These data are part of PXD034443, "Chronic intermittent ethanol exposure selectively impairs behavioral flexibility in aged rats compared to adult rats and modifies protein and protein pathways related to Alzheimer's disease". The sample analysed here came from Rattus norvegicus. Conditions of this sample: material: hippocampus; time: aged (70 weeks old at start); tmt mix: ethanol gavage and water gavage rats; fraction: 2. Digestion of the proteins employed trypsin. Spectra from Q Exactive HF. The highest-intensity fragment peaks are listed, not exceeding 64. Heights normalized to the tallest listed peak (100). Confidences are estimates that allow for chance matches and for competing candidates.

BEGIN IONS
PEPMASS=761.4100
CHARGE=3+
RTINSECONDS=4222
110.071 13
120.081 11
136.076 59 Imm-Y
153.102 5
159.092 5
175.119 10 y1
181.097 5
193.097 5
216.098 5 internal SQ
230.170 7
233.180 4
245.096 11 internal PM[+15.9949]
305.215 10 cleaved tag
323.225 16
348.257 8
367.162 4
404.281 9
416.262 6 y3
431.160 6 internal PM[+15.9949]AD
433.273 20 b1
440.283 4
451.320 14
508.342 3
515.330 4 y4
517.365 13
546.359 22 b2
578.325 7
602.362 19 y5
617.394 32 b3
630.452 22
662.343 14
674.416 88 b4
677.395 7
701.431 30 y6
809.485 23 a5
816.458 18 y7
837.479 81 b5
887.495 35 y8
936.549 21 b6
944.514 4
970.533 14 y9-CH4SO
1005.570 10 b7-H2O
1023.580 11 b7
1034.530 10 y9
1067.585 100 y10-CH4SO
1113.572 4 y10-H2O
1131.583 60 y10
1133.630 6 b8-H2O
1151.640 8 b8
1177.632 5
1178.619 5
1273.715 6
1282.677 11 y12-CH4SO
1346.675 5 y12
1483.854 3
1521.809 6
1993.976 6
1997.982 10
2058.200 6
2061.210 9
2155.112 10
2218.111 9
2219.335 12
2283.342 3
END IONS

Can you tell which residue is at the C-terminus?
Arginine (R)

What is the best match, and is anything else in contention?
[+304.2071]-QIAGYVSQPM[+15.9949]ADVSVLQR
Confidence: confident, 99%